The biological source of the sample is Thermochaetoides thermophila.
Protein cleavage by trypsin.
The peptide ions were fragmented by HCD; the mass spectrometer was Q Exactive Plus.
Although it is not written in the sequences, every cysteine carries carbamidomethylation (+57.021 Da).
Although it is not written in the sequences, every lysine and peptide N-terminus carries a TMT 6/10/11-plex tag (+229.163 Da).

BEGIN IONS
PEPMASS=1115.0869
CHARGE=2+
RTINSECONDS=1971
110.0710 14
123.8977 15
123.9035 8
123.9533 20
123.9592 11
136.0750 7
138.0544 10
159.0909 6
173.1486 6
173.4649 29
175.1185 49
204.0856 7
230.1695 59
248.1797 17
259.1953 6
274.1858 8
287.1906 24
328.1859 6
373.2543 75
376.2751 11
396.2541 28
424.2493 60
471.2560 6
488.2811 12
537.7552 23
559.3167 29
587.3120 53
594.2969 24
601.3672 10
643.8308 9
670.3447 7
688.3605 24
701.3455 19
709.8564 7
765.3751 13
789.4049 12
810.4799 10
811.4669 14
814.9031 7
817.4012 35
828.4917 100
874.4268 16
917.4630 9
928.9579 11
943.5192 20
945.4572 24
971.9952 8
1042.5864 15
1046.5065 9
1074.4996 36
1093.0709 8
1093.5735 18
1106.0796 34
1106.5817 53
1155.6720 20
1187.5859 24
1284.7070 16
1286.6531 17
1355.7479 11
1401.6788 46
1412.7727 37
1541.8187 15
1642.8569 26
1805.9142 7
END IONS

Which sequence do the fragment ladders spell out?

Precursor m/z = 1115.0869, charge = 2+, neutral mass = 2228.159 Da.

y-ion ladder, read starting at the C-terminus, from H2O plus a proton (19.018):
y1 175.1185: +156.1007 = R
y2 274.1858: +99.0673 = V
y3 373.2543: +99.0685 = V
y4 488.2811: +115.0268 = D
y5 601.3672: +113.0861 = L/I
y7 828.4917: +227.1245 = tentatively A + R, or L/I + N, or Q + V, order unknown
y8 943.5192: +115.0275 = D
y9 1042.5864: +99.0672 = V
y10 1155.6720: +113.0856 = L/I
y11 1284.7070: +129.0350 = E
y12 1355.7479: +71.0409 = A
y13 1412.7727: +57.0248 = G
y14 1541.8187: +129.0460 = E
y15 1642.8569: +101.0382 = T
y16 1805.9142: +163.0573 = Y
From: last y ion; to: whole peptide (MH+); difference: 423.25 = tentatively G + H, or P + P, after taking off the terminal +229.16, order unknown

b ions in order from the N-terminus, measured from a proton (1.007):
b1 287.1906: +286.1833 = G with the terminal +229.16
b2 424.2493: +137.0587 = H
b3 587.3120: +163.0627 = Y
b4 688.3605: +101.0485 = T
b5 817.4012: +129.0407 = E
b6 874.4268: +57.0256 = G
b7 945.4572: +71.0304 = A
b8 1074.4996: +129.0424 = E
b9 1187.5859: +113.0863 = L/I
b10 1286.6531: +99.0672 = V
b11 1401.6788: +115.0257 = D

That gives GHYTEGAELVD(227.1245 Da)LDVVR; these steps do not settle the rest. Each L may be isoleucine.

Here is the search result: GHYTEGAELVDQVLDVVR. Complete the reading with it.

QV weighs 227.127, for the gap of 227.1245.
The peptide's calculated mass is 2228.164 Da.

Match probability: 99%
Peak identities: 110.0710 -> immonium H | 136.0750 -> immonium Y | 175.1185 -> y1 | 230.1695 -> whole tag | 259.1953 -> a1 | 274.1858 -> y2 | 287.1906 -> b1 | 328.1859 -> internal LVD | 373.2543 -> y3 | 396.2541 -> a2 | 424.2493 -> b2 | 471.2560 -> y4-NH3 | 488.2811 -> y4 | 559.3167 -> a3 | 587.3120 -> b3 | 594.2969 -> b9++ | 601.3672 -> y5 | 643.8308 -> b10++ | 670.3447 -> b4-H2O | 688.3605 -> b4 | 701.3455 -> b11++ | 765.3751 -> b12++ | 789.4049 -> a5 | 810.4799 -> y7-H2O | 811.4669 -> y7-NH3 | 814.9031 -> b13++ | 817.4012 -> b5 | 828.4917 -> y7 | 874.4268 -> b6 | 917.4630 -> a7 | 928.9579 -> b15++ | 943.5192 -> y8 | 945.4572 -> b7 | 971.9952 -> y17++ | 1042.5864 -> y9 | 1046.5065 -> a8 | 1074.4996 -> b8 | 1106.0796 -> precursor-H2O++ | 1106.5817 -> precursor-NH3++ | 1155.6720 -> y10 | 1187.5859 -> b9 | 1284.7070 -> y11 | 1286.6531 -> b10 | 1355.7479 -> y12 | 1401.6788 -> b11 | 1412.7727 -> y13 | 1541.8187 -> y14 | 1642.8569 -> y15 | 1805.9142 -> y16